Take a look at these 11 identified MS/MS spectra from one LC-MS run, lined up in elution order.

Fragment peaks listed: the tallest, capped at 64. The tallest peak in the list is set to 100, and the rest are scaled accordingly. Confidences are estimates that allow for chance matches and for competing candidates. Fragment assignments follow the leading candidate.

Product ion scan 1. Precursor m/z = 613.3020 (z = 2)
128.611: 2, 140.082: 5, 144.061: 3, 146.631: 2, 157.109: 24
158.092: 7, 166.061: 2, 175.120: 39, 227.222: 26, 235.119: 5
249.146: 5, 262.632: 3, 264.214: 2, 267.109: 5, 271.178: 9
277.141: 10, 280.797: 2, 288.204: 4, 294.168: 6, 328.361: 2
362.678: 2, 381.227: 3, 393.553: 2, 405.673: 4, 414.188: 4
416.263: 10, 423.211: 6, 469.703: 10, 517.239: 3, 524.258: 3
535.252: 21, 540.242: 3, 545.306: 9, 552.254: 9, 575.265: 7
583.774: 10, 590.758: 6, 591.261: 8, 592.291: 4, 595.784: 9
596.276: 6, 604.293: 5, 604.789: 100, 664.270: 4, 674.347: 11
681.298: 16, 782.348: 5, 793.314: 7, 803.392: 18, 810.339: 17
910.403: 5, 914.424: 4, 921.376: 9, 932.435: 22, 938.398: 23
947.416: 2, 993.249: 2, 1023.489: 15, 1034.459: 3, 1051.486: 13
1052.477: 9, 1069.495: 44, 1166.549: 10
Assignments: {"y1-H2O": 157.109, "y1-NH3": 158.092, "y1": 175.120, "int HE": 267.109, "y2-NH3": 271.178, "b2-NH3": 277.141, "y2": 288.204, "b2": 294.168, "b6++": 405.673, "y3": 416.263, "b3": 423.211, "b7++": 469.703, "b8-H2O++": 517.239, "a4": 524.258, "y8++": 535.252, "y4": 545.306, "b4": 552.254, "prec-H2O++": 604.293, "prec-NH3++": 604.789, "b5-NH3": 664.270, "y5": 674.347, "b5": 681.298, "a6": 782.348, "b6-NH3": 793.314, "y6": 803.392, "b6": 810.339, "a7": 910.403, "y7-H2O": 914.424, "b7-NH3": 921.376, "y7": 932.435, "b7": 938.398, "a8": 1023.489, "b8-NH3": 1034.459, "b8": 1051.486, "y8-NH3": 1052.477, "y8": 1069.495}
Best candidate: RHEEEEQLR - near certain, 99%
Mass error: +3.9 ppm

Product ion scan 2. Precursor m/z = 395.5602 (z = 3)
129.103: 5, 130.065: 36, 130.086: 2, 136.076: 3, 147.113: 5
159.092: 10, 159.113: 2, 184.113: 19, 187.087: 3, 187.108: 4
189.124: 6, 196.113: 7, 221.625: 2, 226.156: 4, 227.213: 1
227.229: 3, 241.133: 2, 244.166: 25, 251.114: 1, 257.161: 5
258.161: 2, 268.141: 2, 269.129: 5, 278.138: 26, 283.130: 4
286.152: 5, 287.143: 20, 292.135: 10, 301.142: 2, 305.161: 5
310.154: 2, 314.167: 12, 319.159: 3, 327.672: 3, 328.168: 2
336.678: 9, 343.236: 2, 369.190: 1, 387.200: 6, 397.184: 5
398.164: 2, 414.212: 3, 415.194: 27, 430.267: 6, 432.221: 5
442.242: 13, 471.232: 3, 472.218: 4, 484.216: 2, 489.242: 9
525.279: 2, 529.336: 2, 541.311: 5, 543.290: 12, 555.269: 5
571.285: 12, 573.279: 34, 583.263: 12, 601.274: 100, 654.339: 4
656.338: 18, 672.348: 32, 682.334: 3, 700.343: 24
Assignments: {"y1-H2O": 129.103, "y1-NH3": 130.086, "y1": 147.113, "b4++": 221.625, "y2-H2O": 226.156, "y2": 244.166, "y3": 343.236, "y4": 430.267, "b4": 442.242, "y5": 529.336, "b5": 541.311, "b6": 656.338}
Best candidate: LRGDVDVSVPK - very likely, 90%
Mass error: +2.3 ppm

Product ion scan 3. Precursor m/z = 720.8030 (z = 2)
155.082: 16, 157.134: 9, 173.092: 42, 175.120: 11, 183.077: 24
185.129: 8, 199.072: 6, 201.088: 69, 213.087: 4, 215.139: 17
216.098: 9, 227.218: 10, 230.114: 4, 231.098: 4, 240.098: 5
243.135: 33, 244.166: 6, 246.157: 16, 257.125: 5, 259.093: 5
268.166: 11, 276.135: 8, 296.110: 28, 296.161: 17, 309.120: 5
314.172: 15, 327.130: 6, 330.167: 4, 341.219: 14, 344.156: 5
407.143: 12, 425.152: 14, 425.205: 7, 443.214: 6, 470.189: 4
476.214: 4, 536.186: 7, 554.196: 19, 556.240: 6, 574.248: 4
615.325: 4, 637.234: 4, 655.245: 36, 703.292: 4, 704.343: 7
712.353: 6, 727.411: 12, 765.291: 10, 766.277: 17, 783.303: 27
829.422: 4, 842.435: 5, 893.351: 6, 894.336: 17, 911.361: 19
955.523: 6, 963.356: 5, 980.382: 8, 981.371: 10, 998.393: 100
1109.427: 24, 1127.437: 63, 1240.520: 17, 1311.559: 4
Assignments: {"int AL-CO": 157.134, "a2": 173.092, "b2-H2O": 183.077, "int AL": 185.129, "b2": 201.088, "int TE-H2O": 213.087, "int LE-CO": 215.139, "int SQ": 216.098, "int QT": 230.114, "int TE": 231.098, "int LE": 243.135, "int QQ": 257.125, "int EE": 259.093, "y2": 296.110, "b3-H2O": 296.161, "b3": 314.172, "int LES": 330.167, "int SQQ": 344.156, "y3-H2O": 407.143, "y3": 425.152, "b4-H2O": 425.205, "b4": 443.214, "y4-H2O": 536.186, "y4": 554.196, "y5-H2O": 637.234, "y5": 655.245, "y6-H2O": 765.291, "y6-NH3": 766.277, "y6": 783.303, "y7-H2O": 893.351, "y7-NH3": 894.336, "y7": 911.361, "y8-H2O": 980.382, "y8-NH3": 981.371, "y8": 998.393, "y9-H2O": 1109.427, "y9": 1127.437, "y10": 1240.520, "y11": 1311.559}
Best candidate: EALESQQTEEC[+45.9877]K - very likely, 90%

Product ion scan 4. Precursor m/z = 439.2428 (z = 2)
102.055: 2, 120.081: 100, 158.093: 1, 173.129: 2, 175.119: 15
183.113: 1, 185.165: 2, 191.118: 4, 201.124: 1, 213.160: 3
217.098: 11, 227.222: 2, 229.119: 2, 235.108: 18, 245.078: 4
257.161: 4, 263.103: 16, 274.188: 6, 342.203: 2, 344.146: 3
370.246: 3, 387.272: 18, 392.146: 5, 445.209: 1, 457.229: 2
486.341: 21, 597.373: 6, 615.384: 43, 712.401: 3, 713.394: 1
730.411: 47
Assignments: {"Imm-E": 102.055, "Imm-F": 120.081, "y1-NH3": 158.093, "y1": 175.119, "int VL-CO": 185.165, "int EV-CO": 201.124, "int VL": 213.160, "int EV": 229.119, "a2": 235.108, "int DE": 245.078, "y2-NH3": 257.161, "b2": 263.103, "y2": 274.188, "int EVL": 342.203, "int DEV": 344.146, "y3-NH3": 370.246, "y3": 387.272, "b3": 392.146, "int DEVL": 457.229, "y4": 486.341, "y5-H2O": 597.373, "y5": 615.384, "y6-H2O": 712.401, "y6": 730.411}
Best candidate: FDEVLVR - near certain, 99%
Mass error: +0.6 ppm

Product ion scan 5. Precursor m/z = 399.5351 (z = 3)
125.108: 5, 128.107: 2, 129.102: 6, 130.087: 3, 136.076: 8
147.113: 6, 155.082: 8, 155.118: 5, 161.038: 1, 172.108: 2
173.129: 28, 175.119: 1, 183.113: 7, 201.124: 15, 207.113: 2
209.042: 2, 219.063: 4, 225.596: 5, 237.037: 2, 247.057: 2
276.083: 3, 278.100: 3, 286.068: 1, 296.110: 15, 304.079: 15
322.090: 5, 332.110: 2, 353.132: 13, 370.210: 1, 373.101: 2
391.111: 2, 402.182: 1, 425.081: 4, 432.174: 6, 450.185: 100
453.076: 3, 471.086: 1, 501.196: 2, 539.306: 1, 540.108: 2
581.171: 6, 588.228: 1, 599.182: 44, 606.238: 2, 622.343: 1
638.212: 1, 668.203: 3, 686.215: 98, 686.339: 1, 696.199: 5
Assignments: {"Imm-Y": 136.076, "y1": 175.119, "y4": 539.306, "y5-CH4SO": 622.343, "y5": 686.339}
Best candidate: YSFLM[+15.9949]NLHR - very likely, 90%
Mass error: +2.2 ppm

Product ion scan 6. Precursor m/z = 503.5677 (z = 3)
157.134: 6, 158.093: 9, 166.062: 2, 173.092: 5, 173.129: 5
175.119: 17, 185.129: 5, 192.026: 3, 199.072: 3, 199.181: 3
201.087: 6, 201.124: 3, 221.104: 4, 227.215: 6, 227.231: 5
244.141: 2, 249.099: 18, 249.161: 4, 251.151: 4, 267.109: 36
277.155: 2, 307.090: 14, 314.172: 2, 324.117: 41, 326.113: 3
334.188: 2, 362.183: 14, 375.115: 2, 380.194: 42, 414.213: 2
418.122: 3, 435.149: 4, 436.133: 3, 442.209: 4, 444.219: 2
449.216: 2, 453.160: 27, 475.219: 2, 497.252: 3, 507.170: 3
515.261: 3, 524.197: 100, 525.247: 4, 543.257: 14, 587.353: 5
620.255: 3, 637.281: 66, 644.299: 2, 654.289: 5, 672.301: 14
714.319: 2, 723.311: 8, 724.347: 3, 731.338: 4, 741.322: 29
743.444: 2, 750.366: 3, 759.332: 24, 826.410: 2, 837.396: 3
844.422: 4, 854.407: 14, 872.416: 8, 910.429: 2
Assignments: {"int LA-CO": 157.134, "y1-NH3": 158.093, "int AE-CO": 173.092, "int SL-CO": 173.129, "y1": 175.119, "int LA": 185.129, "int AE": 201.087, "int SL": 201.124, "b2-H2O": 249.099, "int LY-CO": 249.161, "int HL": 251.151, "b2": 267.109, "int LY": 277.155, "y2-NH3": 307.090, "int LAE": 314.172, "y2": 324.117, "b3-H2O": 362.183, "b3": 380.194, "int HLY": 414.213, "y3-H2O": 435.149, "y3-NH3": 436.133, "y3": 453.160, "y4-NH3": 507.170, "a4": 515.261, "y4": 524.197, "b4-H2O": 525.247, "b4": 543.257, "y5-NH3": 620.255, "y5": 637.281, "b5-H2O": 654.289, "b5": 672.301, "a6": 731.338, "b6-H2O": 741.322, "y6": 750.366, "b6": 759.332, "y7": 837.396, "a7": 844.422, "b7-H2O": 854.407, "b7": 872.416}
Best candidate: EHLYESLLAEC[+45.9877]R - very likely, 90%

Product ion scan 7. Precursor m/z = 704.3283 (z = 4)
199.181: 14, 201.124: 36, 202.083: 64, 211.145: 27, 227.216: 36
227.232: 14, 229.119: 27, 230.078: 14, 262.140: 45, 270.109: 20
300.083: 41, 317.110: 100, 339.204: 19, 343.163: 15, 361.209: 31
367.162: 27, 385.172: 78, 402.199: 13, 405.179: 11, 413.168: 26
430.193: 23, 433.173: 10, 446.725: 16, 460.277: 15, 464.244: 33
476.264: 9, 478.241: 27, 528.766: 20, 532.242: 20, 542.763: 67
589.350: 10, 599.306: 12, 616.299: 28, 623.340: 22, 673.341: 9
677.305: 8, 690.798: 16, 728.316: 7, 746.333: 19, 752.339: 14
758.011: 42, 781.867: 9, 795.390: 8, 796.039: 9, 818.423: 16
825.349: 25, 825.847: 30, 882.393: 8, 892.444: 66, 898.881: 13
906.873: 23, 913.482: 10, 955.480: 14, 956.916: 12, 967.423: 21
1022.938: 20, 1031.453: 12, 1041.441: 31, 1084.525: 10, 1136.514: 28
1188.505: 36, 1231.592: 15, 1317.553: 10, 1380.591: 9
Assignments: {"int DL-CO": 201.124, "b2": 202.083, "int IP": 211.145, "int DL": 229.119, "int ND": 230.078, "y2": 262.140, "int PGD": 270.109, "b3-NH3": 300.083, "b3": 317.110, "int PIQ": 339.204, "int NDL": 343.163, "y3": 361.209, "a4": 402.199, "b4-NH3": 413.168, "b4": 430.193, "int PGDY": 433.173, "y8++": 446.725, "y4": 460.277, "int PIQH": 476.264, "int PGDYV": 532.242, "int PIQHL": 589.350, "y5": 623.340, "y19+++": 758.011, "y7": 795.390, "y8": 892.444, "y15++": 898.881, "y16++": 967.423, "y17-NH3++": 1022.938, "y17++": 1031.453, "y9": 1041.441, "y19++": 1136.514, "y10": 1188.505, "y11": 1317.553}
Best candidate: SNDLIPIQHLDNHEFC[+45.9877]PGDYVVDK - very likely, 90%

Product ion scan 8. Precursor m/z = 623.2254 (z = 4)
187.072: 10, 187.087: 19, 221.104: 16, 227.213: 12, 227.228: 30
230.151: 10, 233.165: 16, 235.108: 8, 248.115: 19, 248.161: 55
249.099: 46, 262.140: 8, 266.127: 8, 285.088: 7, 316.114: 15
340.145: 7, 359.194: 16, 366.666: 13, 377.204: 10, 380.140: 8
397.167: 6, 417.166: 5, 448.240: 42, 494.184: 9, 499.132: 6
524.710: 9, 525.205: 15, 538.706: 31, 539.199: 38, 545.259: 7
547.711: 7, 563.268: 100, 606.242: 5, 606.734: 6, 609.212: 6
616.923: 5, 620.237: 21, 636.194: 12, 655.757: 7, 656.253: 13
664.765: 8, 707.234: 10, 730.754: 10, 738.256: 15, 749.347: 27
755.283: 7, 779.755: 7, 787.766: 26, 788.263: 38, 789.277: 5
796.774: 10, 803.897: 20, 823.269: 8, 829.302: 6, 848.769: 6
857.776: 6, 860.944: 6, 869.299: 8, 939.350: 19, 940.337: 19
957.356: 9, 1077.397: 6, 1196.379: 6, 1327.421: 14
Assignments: {"int DA": 187.072, "y2-H2O": 230.151, "int YA": 235.108, "b2-H2O": 248.115, "y2": 248.161, "b2-NH3": 249.099, "b2": 266.127, "int DAE": 316.114, "int MAH": 340.145, "y3-H2O": 359.194, "y6-NH3++": 366.666, "y3": 377.204, "b3-NH3": 380.140, "b3": 397.167, "int DAET": 417.166, "y4": 448.240, "b4-H2O": 494.184, "int YAC[+45.9877]D": 499.132, "b9-H2O++": 538.706, "b9-NH3++": 539.199, "y5-H2O": 545.259, "b9++": 547.711, "y5": 563.268, "b5-NH3": 609.212, "b10-H2O++": 620.237, "b11-H2O++": 655.757, "b11-NH3++": 656.253, "b11++": 664.765, "b12-NH3++": 730.754, "b6-NH3": 738.256, "y6": 749.347, "b6": 755.283, "b13-H2O++": 787.766, "b13-NH3++": 788.263, "b13++": 796.774, "b7-NH3": 869.299, "b8-H2O": 939.350, "b8-NH3": 940.337, "b8": 957.356, "b9-NH3": 1077.397}
Best candidate: QHMDNEMAHYAC[+45.9877]DC[+45.9877]WDAETK - very likely, 90%

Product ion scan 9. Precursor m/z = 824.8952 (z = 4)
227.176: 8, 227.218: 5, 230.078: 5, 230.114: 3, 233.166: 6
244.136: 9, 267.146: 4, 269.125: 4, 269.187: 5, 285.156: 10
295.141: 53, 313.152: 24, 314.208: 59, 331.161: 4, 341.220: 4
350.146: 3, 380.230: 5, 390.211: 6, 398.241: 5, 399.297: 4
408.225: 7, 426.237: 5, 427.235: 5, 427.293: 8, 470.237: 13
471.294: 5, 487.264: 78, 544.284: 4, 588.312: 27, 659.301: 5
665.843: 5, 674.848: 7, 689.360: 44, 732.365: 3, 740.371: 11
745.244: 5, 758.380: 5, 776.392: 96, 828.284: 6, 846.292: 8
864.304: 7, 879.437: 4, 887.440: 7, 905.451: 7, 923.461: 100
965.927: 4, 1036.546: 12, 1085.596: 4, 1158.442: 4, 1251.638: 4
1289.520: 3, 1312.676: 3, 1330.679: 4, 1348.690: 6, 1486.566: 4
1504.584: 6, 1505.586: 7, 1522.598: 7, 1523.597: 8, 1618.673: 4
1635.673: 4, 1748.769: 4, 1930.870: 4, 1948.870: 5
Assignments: {"int LI": 227.176, "int ND": 230.078, "int TQ": 230.114, "y5++": 244.136, "int TPGG": 313.152, "b3": 314.208, "int LIN": 341.220, "int PHD": 350.146, "y4": 390.211, "a4": 399.297, "int PGGTL": 426.237, "b4": 427.293, "y5-NH3": 470.237, "y5": 487.264, "y6": 588.312, "y14-H2O++": 665.843, "y14++": 674.848, "y7": 689.360, "y8-H2O": 758.380, "y8": 776.392, "y9-H2O": 905.451, "y9": 923.461, "y10": 1036.546, "b10": 1085.596, "y13": 1251.638, "y14-H2O": 1330.679, "y14": 1348.690, "b17-H2O": 1930.870, "b17": 1948.870}
Best candidate: TVLINDSTQLPHDYC[+45.9877]TTPGGTLFSTTPGGTR - very likely, 90%

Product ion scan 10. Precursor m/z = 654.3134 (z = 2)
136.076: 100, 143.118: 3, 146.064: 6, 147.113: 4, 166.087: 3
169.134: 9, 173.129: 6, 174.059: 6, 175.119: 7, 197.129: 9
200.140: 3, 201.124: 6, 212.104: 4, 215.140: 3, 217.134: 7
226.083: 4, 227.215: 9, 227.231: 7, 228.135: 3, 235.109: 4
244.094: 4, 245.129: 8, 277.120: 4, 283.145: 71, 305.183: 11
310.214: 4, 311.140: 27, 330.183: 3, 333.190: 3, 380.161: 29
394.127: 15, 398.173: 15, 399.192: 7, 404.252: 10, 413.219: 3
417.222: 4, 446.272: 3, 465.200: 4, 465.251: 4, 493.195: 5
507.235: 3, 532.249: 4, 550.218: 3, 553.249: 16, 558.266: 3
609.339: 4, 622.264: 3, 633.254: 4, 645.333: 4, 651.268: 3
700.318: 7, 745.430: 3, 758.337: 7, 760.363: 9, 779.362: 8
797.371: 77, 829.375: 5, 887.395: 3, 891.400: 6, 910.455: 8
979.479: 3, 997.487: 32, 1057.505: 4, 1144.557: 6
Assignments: {"Imm-Y": 136.076, "y1": 147.113, "int SL-CO": 173.129, "int SL": 201.124, "int PF-CO": 217.134, "int FS": 235.109, "int PF": 245.129, "a2": 283.145, "y3": 305.183, "b2": 311.140, "b3-H2O": 380.161, "int PFC[+45.9877]": 394.127, "b3": 398.173, "y7++": 399.192, "y4": 404.252, "int PFC[+45.9877]V": 493.195, "int PFC[+45.9877]VG": 550.218, "y5": 553.249, "int PFC[+45.9877]VGT": 651.268, "y6": 700.318, "y7-H2O": 779.362, "y7": 797.371, "y8": 910.455, "y9-H2O": 979.479, "y9": 997.487, "y10": 1144.557}
Best candidate: YFSLPFC[+45.9877]VGTK - very likely, 90%

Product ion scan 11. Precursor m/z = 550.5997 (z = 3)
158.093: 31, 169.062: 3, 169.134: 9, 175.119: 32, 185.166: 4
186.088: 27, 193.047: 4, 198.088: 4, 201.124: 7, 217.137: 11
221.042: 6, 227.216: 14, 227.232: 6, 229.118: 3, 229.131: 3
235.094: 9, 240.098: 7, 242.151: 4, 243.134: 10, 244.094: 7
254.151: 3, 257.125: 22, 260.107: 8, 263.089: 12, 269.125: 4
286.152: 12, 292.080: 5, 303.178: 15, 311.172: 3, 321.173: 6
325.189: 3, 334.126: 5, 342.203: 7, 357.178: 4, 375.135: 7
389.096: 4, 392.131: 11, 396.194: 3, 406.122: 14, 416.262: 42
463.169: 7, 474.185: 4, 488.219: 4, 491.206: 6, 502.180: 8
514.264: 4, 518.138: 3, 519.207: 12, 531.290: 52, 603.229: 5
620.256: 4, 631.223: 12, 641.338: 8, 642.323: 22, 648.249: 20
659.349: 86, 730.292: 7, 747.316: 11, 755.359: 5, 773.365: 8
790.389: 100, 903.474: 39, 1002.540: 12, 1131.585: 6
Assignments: {"a2": 158.093, "b2-NH3": 169.062, "y1": 175.119, "b2": 186.088, "int AC[+45.9877]-CO": 193.047, "int EV-CO": 201.124, "int AC[+45.9877]": 221.042, "int EV": 229.118, "a3": 229.131, "int C[+45.9877]L-CO": 235.094, "b3-NH3": 240.098, "int IQ": 242.151, "int LE": 243.134, "int QD": 244.094, "b3": 257.125, "int MQ": 260.107, "int C[+45.9877]L": 263.089, "y2-NH3": 286.152, "int AAC[+45.9877]": 292.080, "y2": 303.178, "y5-H2O++": 321.173, "int AC[+45.9877]L": 334.126, "int LEV": 342.203, "int QDI": 357.178, "int MQD": 375.135, "b4-NH3": 389.096, "int C[+45.9877]LE": 392.131, "b4": 406.122, "y3": 416.262, "int AC[+45.9877]LE": 463.169, "int LMQD": 488.219, "b5-NH3": 502.180, "y4-NH3": 514.264, "b5": 519.207, "y4": 531.290, "a6": 620.256, "b6-NH3": 631.223, "y5-H2O": 641.338, "y5-NH3": 642.323, "b6": 648.249, "y5": 659.349, "b7-NH3": 730.292, "b7": 747.316, "y6-NH3": 773.365, "y6": 790.389, "y7": 903.474, "y8": 1002.540, "y9": 1131.585}
Best candidate: NAAC[+45.9877]LEVLMQDIQR - very likely, 90%

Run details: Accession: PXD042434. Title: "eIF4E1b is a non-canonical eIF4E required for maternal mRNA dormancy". Organism of origin: Danio rerio. The study asks how the germline-specific cap-binding protein eIF4E1b stores and represses maternal mRNAs in zebrafish. Interaction partners were identified by anti-GFP immunoprecipitation with mass spectrometry from oocytes and embryos expressing GFP-tagged eIF4E1b or eIF4E1c, with wild-type lysates as bead controls. TMT proteomics of embryo stages and proteomics of mutant gonads were also performed. Protein cleavage by trypsin. Ion dissociation was performed by HCD.